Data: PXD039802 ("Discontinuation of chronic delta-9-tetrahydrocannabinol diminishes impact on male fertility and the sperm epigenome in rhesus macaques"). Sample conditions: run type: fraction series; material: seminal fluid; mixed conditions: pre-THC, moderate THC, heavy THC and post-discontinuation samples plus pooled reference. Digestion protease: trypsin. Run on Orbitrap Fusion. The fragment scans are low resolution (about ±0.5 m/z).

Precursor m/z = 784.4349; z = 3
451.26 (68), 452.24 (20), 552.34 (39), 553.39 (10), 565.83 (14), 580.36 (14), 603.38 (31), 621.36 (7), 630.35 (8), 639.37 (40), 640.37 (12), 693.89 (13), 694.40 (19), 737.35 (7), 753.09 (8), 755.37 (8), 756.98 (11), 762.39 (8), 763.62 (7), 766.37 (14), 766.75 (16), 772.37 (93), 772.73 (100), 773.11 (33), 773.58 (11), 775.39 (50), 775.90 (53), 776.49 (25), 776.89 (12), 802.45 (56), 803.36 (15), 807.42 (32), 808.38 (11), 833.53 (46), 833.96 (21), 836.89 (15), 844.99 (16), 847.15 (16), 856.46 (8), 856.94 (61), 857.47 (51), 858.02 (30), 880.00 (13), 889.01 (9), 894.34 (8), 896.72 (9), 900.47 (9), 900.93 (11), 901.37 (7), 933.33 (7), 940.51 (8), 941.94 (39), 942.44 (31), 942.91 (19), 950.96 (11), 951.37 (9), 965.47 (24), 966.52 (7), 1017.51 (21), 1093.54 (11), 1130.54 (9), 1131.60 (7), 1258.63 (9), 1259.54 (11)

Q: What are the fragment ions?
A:
451.26 y1
552.34 y2
639.37 y3
802.45 y4
965.47 y5
1093.54 y6
772.73 y10(2+)
807.42 b5
1017.51 b7
1130.54 b8
565.83 b8(2+)
1258.63 b9
630.35 b9(2+)
693.89 b10(2+)
775.90 b11(2+)
856.94 b12(2+)
900.93 b13(2+)
950.96 b14(2+)
766.37 b11-H2O(2+)
941.94 b14-H2O(2+)
452.24 y1+i
553.39 y2+i
640.37 y3+i
803.36 y4+i
966.52 y5+i
1131.60 b8+i

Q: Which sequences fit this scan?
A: (tmtpro)-WTGSAPILQQYYSTK(tmtpro)
Posterior probability: 99%